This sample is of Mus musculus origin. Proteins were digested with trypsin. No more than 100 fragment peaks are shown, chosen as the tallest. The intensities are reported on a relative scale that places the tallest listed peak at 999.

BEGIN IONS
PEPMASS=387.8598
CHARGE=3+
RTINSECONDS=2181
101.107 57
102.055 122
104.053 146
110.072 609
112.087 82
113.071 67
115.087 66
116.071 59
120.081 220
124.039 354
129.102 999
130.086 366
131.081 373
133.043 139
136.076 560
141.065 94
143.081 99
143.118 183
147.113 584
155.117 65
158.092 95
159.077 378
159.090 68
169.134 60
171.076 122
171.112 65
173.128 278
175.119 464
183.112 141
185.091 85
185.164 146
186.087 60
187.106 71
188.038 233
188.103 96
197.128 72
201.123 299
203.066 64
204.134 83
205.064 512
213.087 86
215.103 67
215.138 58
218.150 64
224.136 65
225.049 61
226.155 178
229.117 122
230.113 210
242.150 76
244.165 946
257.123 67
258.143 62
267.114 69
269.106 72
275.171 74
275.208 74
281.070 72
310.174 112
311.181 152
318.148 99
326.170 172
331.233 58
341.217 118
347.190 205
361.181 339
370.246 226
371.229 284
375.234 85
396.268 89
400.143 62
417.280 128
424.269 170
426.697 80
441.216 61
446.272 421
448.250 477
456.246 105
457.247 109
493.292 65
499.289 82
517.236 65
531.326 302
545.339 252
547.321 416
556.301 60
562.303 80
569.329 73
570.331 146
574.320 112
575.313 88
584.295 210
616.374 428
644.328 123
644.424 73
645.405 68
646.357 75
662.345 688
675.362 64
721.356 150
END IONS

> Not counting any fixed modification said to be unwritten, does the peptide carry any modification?
Yes. Modification(s): carbamidomethylation on C5.

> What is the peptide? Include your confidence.
1. RPGLC(cam)HMYK: 99%

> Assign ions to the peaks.
y(1)-H2O = 129.102, imm(H) = 110.072, y(1) = 147.113, imm(Y) = 136.076, y(1)-NH3 = 130.086, b(6)²⁺ = 361.181, b(5) = 584.295, b(4) = 424.269, b(3) = 311.181, b(6) = 721.356, imm(M) = 104.053, imm(C(cam)) = 133.043, y(2) = 310.174, a(4) = 396.268, imm(R-NH3) = 112.087, b(7)²⁺ = 426.697, y(3) = 441.216, a(5) = 556.301, imm(K) = 101.107

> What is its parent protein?
Isoform 4 of Myelin basic protein (Mbp, P04370-4), residues 75 to 83.

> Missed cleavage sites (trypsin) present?
No.

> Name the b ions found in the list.
b3, b4, b5, b6 and b7.

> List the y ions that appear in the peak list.
y1, y2 and y3.